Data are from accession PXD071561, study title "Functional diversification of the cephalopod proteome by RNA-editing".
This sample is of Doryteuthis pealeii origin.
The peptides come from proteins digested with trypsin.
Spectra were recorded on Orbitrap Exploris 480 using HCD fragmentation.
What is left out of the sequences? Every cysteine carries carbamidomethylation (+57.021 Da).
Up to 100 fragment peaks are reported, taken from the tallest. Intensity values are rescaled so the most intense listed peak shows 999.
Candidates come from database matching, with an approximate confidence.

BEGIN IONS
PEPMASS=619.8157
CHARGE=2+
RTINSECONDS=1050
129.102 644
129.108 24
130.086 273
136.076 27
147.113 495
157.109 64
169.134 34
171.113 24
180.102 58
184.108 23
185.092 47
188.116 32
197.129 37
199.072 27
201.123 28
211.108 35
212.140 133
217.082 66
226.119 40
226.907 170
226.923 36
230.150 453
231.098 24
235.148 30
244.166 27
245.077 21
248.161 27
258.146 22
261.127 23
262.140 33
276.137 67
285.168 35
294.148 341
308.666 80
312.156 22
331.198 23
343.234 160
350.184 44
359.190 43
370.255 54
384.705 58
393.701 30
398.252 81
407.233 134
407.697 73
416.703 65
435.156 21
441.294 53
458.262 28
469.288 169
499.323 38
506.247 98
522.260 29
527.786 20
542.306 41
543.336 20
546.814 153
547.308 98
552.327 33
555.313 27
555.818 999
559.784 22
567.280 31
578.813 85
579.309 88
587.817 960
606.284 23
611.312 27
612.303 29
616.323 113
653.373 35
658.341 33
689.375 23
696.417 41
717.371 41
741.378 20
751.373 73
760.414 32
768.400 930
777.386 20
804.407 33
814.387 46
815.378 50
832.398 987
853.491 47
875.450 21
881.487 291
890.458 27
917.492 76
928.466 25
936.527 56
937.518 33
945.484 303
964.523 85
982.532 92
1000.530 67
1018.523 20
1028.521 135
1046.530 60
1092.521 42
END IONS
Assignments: 147.113 -> y1+ +K | 294.148 -> y2+ +M[Oxidation] | 407.233 -> y3+ +I | 522.260 -> y4+ +D | 312.156 -> y5++ +T | 285.168 -> b2+ +RQ | 398.252 -> b3+ +L | 469.288 -> b4+ +A | 616.323 -> b5+ +M[Oxidation] | 308.666 -> b5++ | 717.371 -> b6+ +T | 359.190 -> b6++ | 832.398 -> b7+ +D | 416.703 -> b7++ | 945.484 -> b8+ +I | 1092.521 -> b9+ +M[Oxidation] | 129.102 -> y1-H2O+ | 130.086 -> y1-NH3+ | 230.150 -> y2-CH4SO+ | 276.137 -> y2-H2O+ | 343.234 -> y3-CH4SO+ | 458.262 -> y4-CH4SO+ | 606.284 -> y5-NH3+ | 777.386 -> y7-CH4SO+ | 1018.523 -> y9-CH4SO+ | 552.327 -> b5-CH4SO+ | 653.373 -> b6-CH4SO+ | 350.184 -> b6-H2O++ | 768.400 -> b7-CH4SO+ | 814.387 -> b7-H2O+ | 815.378 -> b7-NH3+ | 407.697 -> b7-H2O++ | 881.487 -> b8-CH4SO+ | 1028.521 -> b9-CH4SO+ | 370.255 -> a3+ | 441.294 -> a4+ | 689.375 -> a6+ | 804.407 -> a7+ | 917.492 -> a8+ | 587.817 -> prec-CH4SO++ | 435.156 -> int. AM[Oxidation]TD
Proposed sequence: RQLAM[Oxidation]TDIM[Oxidation]K
Certainty: very high
Mods: oxidation on M5 and oxidation on M9
Monoisotopic mass: 1237.6159 Da
Precursor mass error: +0.8 ppm
Backbone bonds with an ion: 8 of 9
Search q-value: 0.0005
Precursor neutral mass: 1237.617 Da
Stretches of unproven order: R1-Q2